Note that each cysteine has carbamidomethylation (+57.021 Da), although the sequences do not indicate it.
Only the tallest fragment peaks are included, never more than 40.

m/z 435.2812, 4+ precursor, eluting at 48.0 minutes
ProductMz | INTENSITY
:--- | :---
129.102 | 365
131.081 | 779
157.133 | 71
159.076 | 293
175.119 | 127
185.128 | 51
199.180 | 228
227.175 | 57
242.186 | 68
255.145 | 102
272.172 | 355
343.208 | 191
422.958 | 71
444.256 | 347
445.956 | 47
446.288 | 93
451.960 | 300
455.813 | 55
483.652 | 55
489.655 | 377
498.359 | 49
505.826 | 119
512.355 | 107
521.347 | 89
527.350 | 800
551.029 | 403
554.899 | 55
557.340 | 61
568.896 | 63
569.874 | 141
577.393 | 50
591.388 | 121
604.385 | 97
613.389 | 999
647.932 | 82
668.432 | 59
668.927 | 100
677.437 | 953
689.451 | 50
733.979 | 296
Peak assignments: y1 +R 175.119, y2 +P 272.172, y3 +A 343.208, y4 +T 444.256, y5 +L 557.340, y9^2 505.826, y10^2 +K 569.874, y11^2 +S 613.389, y12^2 +K 677.437, y12^3 451.960, y14^3 +LL 527.350, y15^3 +A 551.029, b2 +SA 159.076, b11^2 591.388, b12^2 +L 647.932, b14^2 +TA 733.979, b14^3 489.655, y2-NH3 255.145, y11-H2O^2 604.385, y12-H2O^2 668.432, y12-NH3^2 668.927, b13-H2O^2 689.451, a2 131.081, int. AL-CO 157.133, int. AL 185.128, int. LL-CO 199.180, int. LL 227.175, int. LK 242.186
Rank 1: SALLKSKLRALLTAPR (confidence 99%)
Mods: none
Theoretical neutral mass: 1737.0989 Da
Backbone bonds with an ion: 11 of 15
Protein: Natriuretic peptides A (NPPA, P01160)
Organism: Homo sapiens
Measured neutral mass: 1737.096 Da
Order not shown by the fragments: L8-L11

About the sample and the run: The sample comes from Homo sapiens. Protease: trypsin. Fragmented by HCD.